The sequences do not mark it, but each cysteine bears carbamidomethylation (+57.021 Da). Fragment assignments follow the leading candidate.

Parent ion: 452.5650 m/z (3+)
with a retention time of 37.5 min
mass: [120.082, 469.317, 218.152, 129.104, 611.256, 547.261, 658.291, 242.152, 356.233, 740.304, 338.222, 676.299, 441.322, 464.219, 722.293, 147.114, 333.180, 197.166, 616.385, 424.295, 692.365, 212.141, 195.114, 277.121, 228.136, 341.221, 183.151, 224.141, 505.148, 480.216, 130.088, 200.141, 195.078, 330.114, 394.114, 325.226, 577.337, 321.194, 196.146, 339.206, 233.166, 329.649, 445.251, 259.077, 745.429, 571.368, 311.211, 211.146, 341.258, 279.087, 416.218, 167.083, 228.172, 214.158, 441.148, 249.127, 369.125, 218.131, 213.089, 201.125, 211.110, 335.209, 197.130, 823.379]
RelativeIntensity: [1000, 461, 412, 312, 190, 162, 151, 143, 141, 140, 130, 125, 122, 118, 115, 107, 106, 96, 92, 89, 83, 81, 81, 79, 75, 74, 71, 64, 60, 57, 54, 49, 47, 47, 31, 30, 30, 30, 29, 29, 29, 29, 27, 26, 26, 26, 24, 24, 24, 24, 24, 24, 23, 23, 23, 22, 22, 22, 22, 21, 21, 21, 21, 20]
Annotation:
m/z 120.082: immonium F
m/z 129.104: y1-H2O
m/z 130.088: y1-NH3
m/z 147.114: y1
m/z 200.141: y2-H2O
m/z 201.125: y2-NH3
m/z 211.146: b2-NH3
m/z 214.158: QI-CO internal
m/z 218.152: y2
m/z 228.136: VQ internal
m/z 228.172: b2
m/z 242.152: QI internal
m/z 249.127: FE-CO internal
m/z 277.121: FE internal
m/z 279.087: M[Oxidation]M internal
m/z 333.180: y3
m/z 338.222: b3-H2O
m/z 339.206: b3-NH3
m/z 341.221: VQI internal
m/z 356.233: b3
m/z 394.114: M[Oxidation]MD internal
m/z 441.322: a4
m/z 464.219: y4
m/z 469.317: b4
m/z 547.261: y5-CH4SO
m/z 611.256: y5
m/z 616.385: b5
m/z 676.299: y6-CH4SO
m/z 722.293: y6-H2O
m/z 740.304: y6
m/z 745.429: b6
Putative peptide: KVQIFEM[Oxidation]MDAK
How sure: 55%
Alternative assignments: KVQIFEMM[Oxidation]DAK [45%]
The doubt is over which residue is modified.
Observed mass: 1354.673 Da

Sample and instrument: Taxonomy: Homo sapiens. Cleavage enzyme: trypsin. Fragmented by HCD.